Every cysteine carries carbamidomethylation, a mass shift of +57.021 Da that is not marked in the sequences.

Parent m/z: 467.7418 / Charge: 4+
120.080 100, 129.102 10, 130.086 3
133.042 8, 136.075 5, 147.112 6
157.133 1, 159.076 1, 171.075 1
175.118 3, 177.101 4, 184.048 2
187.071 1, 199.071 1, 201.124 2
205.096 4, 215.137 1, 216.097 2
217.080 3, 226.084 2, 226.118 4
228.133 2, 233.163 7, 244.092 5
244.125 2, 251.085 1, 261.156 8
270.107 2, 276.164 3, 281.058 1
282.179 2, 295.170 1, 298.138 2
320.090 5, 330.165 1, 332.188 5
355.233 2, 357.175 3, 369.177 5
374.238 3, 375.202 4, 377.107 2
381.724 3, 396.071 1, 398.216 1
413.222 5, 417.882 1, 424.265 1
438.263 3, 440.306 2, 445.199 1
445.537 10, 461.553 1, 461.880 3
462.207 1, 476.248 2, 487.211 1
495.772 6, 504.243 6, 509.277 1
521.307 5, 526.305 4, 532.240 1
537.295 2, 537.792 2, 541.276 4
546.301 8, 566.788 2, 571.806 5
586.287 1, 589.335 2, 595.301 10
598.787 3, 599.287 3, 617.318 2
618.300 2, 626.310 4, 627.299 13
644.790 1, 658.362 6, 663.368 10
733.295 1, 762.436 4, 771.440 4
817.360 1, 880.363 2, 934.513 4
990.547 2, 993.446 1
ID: FLNEICTDIVHLHTR [99%]
Source protein: ABC transporter domain-containing protein (abcf-3, Q20306)
Position in protein: 391-405
Measured neutral mass: 1866.938 Da
Residues whose order the peaks leave open: F1-L2
Assignments:
120.080: F immonium
133.042: C(cam) immonium
175.118: y1
199.071: int. TD-H2O
216.097: int. NE-CO
217.080: int. TD
226.084: int. NE-H2O
228.133: int. LN
233.163: a2
244.092: int. NE
261.156: b2
276.164: y2
330.165: int. TDI
332.188: y5(2+)
357.175: int. LNE
375.202: b3
381.724: y6(2+)
413.222: y3
417.882: y10(3+)
438.263: y7(2+)
476.248: a4
487.211: b4-NH3
495.772: y8(2+)
504.243: b4
509.277: y4-NH3
526.305: y4
537.295: y9-H2O(2+)
537.792: y9-NH3(2+)
546.301: y9(2+)
589.335: a5
617.318: b5
626.310: y10(2+)
663.368: y5
762.436: y6
990.547: y8
993.446: b8

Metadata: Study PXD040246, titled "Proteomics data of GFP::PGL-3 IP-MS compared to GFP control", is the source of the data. The sample comes from Caenorhabditis elegans. Conditions of this sample: material: embryos; treatment: heat stress (26 °C); extract: GFP-Trap immunoprecipitation. The digestion used trypsin. Fragmentation by HCD; spectra measured on Orbitrap Exploris 480.